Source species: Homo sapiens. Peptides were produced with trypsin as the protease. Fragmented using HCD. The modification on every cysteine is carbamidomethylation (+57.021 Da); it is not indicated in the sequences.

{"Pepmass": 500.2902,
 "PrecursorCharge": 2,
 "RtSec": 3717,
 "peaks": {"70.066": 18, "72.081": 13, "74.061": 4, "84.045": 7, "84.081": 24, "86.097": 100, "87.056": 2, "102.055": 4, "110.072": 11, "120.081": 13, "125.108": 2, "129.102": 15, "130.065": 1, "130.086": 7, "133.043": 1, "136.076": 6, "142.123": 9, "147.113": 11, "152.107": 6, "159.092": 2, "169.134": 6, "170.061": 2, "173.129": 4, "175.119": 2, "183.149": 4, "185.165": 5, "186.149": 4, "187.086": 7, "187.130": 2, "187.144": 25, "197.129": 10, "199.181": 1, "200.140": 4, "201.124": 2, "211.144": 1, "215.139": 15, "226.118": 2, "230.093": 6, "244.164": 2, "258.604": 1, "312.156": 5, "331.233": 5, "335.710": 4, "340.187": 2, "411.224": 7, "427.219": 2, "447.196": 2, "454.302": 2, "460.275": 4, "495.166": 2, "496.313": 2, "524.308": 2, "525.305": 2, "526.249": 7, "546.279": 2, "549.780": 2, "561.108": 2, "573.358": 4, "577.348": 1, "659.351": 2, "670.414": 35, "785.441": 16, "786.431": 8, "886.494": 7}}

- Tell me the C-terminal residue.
  That is lysine (K).

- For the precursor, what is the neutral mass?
  998.566 Da = 2 × (m/z − 1.00728).

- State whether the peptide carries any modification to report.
  No, none to report.

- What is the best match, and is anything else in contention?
  LTDPLEALK [99%]

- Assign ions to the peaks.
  {"147.11": "y1+", "331.23": "y3+", "460.28": "y4+", "573.36": "y5+", "670.41": "y6+", "335.71": "y6++", "785.44": "y7+", "886.49": "y8+", "215.14": "b2+", "427.22": "b4+", "129.10": "y1-H2O+", "130.09": "y1-NH3+", "197.13": "b2-H2O+", "312.16": "b3-H2O+", "187.14": "a2+", "183.15": "PL-CO internal", "211.14": "PL internal", "340.19": "PLE internal", "411.22": "PLEA internal", "524.31": "PLEAL internal", "70.07": "imm(P)", "74.06": "imm(T)", "84.05": "imm(E-H2O)", "84.08": "imm(K-NH3)", "86.10": "imm(L/I)", "102.06": "imm(E)"}

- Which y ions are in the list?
  y1, y3, y4, y5, y6, y7 and y8.

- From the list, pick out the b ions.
  b2 and b4.

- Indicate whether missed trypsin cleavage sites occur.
  No missed sites.